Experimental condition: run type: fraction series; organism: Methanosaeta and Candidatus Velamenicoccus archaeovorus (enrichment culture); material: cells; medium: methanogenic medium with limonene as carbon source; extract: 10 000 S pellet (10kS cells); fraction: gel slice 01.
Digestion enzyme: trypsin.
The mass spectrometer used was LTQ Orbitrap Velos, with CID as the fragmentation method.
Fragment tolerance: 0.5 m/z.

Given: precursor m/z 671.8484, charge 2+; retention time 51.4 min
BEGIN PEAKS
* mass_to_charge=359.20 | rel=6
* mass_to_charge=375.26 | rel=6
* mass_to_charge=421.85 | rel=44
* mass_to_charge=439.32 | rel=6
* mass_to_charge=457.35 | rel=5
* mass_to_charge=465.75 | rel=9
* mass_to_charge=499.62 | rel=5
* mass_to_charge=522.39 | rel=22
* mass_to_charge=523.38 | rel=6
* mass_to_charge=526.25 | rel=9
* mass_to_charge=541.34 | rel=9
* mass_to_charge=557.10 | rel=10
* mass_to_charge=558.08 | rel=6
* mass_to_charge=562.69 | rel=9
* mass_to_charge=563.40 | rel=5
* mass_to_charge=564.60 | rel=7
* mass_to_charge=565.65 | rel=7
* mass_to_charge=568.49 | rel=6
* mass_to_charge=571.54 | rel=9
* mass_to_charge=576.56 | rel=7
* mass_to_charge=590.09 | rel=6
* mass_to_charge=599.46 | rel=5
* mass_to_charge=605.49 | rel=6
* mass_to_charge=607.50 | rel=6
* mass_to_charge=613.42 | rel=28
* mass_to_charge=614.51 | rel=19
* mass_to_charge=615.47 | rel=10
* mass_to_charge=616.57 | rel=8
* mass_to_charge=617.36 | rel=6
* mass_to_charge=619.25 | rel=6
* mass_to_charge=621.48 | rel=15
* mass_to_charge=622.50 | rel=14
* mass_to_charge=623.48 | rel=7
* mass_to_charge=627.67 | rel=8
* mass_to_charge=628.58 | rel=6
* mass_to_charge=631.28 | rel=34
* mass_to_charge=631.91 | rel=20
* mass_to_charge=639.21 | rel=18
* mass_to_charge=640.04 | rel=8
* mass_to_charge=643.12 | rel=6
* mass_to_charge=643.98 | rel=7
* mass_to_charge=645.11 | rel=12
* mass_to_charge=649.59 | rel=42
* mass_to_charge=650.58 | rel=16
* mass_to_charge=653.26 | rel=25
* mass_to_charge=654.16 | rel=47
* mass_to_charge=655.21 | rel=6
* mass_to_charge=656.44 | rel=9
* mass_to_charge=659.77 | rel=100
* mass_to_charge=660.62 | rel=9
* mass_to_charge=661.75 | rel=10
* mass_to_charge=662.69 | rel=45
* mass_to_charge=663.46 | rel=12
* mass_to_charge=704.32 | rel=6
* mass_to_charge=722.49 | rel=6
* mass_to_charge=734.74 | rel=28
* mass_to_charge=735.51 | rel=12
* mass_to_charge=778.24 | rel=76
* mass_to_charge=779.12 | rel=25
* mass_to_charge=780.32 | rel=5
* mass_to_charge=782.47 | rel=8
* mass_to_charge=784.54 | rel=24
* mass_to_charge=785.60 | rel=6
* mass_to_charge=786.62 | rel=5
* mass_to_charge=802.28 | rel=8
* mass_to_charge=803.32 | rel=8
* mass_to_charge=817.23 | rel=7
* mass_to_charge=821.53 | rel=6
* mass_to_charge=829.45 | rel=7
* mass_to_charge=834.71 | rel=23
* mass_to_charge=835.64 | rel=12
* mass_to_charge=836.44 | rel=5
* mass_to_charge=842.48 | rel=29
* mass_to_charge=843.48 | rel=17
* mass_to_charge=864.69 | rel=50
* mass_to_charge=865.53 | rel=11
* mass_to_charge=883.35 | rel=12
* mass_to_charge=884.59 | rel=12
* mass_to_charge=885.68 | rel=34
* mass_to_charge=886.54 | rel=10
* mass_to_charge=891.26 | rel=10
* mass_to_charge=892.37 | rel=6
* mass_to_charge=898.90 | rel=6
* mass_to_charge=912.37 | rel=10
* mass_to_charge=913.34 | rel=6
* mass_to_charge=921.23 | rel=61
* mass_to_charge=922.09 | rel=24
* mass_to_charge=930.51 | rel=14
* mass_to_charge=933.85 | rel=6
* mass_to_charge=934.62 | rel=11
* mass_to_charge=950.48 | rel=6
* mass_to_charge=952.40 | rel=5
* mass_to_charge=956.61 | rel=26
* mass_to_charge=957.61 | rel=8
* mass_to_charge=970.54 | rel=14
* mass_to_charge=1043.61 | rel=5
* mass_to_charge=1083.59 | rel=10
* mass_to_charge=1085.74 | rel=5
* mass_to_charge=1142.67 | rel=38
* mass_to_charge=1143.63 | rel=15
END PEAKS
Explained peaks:
- a4, 359.20
- y3, 375.26
- y4, 522.39
- y4+i, 523.38
- b6-H2O, 541.34
- y5, 621.48
- precursor-H2O(2+), 662.69
- b7-H2O, 704.32
- b7, 722.49
- y6, 784.54
- y6+i, 785.60
- b8, 821.53
- y7, 885.68
- y7+i, 886.54
- b9-H2O, 950.48
- y8, 956.61
- y8+i, 957.61
- b10, 1083.59
- y9, 1085.74
- y10, 1142.67
- y10+i, 1143.63
Best match: VTGEATYVFDLK
Probability: 0.99
Monoisotopic mass: 1341.6816 Da
Error: +0.5 ppm
Explained intensity: 20%
Backbone bonds with an ion: 9 of 11
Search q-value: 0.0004
Neutral mass: 1341.682 Da
Order taken from the database: V1-T2, L11-K12